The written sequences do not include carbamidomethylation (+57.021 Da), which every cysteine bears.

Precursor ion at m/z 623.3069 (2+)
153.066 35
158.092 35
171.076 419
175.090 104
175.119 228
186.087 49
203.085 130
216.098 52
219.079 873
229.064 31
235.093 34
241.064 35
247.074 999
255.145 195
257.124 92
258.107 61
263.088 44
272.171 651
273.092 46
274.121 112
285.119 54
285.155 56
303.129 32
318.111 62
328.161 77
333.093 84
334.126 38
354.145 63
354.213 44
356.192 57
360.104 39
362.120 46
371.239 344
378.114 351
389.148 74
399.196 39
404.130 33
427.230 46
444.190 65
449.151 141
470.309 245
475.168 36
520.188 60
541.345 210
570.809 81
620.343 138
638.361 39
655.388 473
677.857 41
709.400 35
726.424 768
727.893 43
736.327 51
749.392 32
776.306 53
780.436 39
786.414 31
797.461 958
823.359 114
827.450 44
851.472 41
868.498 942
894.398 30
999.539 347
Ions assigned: 175.119 (y1 +R), 272.171 (y2 +P), 371.239 (y3 +V), 470.309 (y4 +V), 541.345 (y5 +A), 655.388 (y6 +N), 726.424 (y7 +A), 797.461 (y8 +A), 868.498 (y9 +A), 999.539 (y10 +M), 247.074 (b2 +DM), 378.114 (b3 +M), 449.151 (b4 +A), 520.188 (b5 +A), 776.306 (b8 +ANA), 158.092 (y1-17), 255.145 (y2-17), 354.213 (y3-17), 638.361 (y6-17), 709.400 (y7-17), 780.436 (y8-17), 851.472 (y9-17), 229.064 (b2-18), 360.104 (b3-18), 219.079 (a2), 175.090 (int(MA-28)), 186.087 (int(AN)), 203.085 (int(MA)), 235.093 (int(MM-28)), 257.124 (int(AAN)), 263.088 (int(MM)), 274.121 (int(MAA)), 285.155 (int(NAV)), 328.161 (int(AAAN)), 334.126 (int(MMA)), 356.192 (int(ANAV))
Suggested sequence: DMMAAANAVVPR [99%]
Matched intensity: 83%
Backbone bonds with an ion: 10 of 11
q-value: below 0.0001
Organism: Ruegeria pomeroyi
Measured neutral mass: 1244.599 Da

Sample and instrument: The study covers Alteromonas macleodii and Ruegeria pomeroyi DSS-3. The sample: strain: DSS-3; material: cells; medium: acetate. Digestion was done with trypsin. Data were collected on Orbitrap Fusion.